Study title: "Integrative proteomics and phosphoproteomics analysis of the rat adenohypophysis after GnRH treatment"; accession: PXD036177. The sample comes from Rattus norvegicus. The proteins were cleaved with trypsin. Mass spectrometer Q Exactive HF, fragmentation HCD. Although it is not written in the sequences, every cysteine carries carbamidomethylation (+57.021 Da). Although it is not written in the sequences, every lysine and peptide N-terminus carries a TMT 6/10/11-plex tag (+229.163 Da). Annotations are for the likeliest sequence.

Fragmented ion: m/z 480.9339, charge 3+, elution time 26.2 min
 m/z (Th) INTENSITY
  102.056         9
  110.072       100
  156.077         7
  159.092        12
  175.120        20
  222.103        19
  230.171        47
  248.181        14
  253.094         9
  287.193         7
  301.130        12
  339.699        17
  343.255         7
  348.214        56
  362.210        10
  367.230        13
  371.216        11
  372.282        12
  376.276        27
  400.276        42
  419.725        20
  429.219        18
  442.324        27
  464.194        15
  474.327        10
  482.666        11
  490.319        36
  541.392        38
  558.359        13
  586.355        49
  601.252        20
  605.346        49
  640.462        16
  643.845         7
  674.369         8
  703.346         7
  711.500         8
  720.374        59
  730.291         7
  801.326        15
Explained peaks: 175.12 y1 +R | 464.19 y3 +CE | 601.25 y4 +H | 301.13 y4^2+ | 730.29 y5 +E | 801.33 y6 +A | 343.26 b1 +L | 442.32 b2 +V | 541.39 b3 +V | 640.46 b4 +V | 711.50 b5 +A | 102.06 Imm-E | 110.07 Imm-H | 230.17 cleaved tag
Peptide matches:
1. LVVVAEHCER	0.99
Mods: only the fixed ones; Elemental formula: C59[13C]4H106N17[15N]O18S; Observed mass: 1439.780 Da; Order not shown by the fragments: C8-E9